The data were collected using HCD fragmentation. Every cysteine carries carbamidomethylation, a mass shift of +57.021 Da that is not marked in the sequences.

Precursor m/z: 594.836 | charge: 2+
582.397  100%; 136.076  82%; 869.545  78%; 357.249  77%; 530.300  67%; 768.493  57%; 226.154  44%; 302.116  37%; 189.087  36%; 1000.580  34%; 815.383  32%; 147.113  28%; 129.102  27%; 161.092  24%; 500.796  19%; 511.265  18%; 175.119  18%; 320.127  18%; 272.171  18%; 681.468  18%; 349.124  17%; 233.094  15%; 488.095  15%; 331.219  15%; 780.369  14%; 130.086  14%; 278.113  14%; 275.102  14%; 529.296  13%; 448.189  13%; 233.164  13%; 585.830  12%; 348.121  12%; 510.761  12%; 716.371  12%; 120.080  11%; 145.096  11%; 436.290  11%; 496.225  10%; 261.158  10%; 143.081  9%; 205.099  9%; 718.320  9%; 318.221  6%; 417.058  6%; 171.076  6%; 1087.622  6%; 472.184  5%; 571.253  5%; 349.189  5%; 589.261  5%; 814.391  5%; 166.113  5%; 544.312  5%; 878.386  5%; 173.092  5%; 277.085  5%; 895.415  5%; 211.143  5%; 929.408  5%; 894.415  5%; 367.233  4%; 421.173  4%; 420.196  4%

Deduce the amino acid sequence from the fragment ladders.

At charge 2+, a precursor m/z of 594.836 gives a neutral mass of 1187.657 Da.

y series | from C-terminus | start H2O + H+ (19.018):
y1 147.113: +128.095 = K
y3 357.249: +210.136 = possibly L/I + P (order not shown)
y5 582.397: +225.148 = possibly K + P (order not shown)
y6 681.468: +99.071 = V
y7 768.493: +87.025 = S
y8 869.545: +101.052 = T
y9 1000.580: +131.035 = M
y10 1087.622: +87.042 = S
The whole peptide (MH+) lies 101.04 above the last y ion, matching T

The b series is read from the N-terminus and starts from a proton (1.007):
b2 189.087: +188.080 = possibly G + M, or S + T (order not shown)
b3 320.127: +131.040 = M
b4 421.173: +101.046 = T

These steps get as far as TSMTSV<225.148><210.136>K, leaving the gaps open.

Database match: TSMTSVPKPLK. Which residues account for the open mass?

225.148 = PK (calculated 225.148)
210.136 = PL (calculated 210.137)
Total: 1187.658 Da calculated, 1187.657 Da from the precursor.

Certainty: almost certain
Fragment annotation: [(147.113, "y1"), (357.249, "y3"), (582.397, "y5"), (681.468, "y6"), (768.493, "y7"), (869.545, "y8"), (1000.580, "y9"), (500.796, "y9++"), (1087.622, "y10"), (544.312, "y10++"), (189.087, "b2"), (320.127, "b3"), (421.173, "b4"), (129.102, "y1-H2O"), (130.086, "y1-NH3"), (171.076, "b2-H2O"), (302.116, "b3-H2O"), (589.261, "b6-H2O"), (161.092, "a2"), (585.830, "parent-H2O++"), (205.099, "int(MT-CO)"), (211.143, "int(PL)"), (226.154, "int(PK)"), (233.094, "int(MT)"), (436.290, "int(PKPL)")]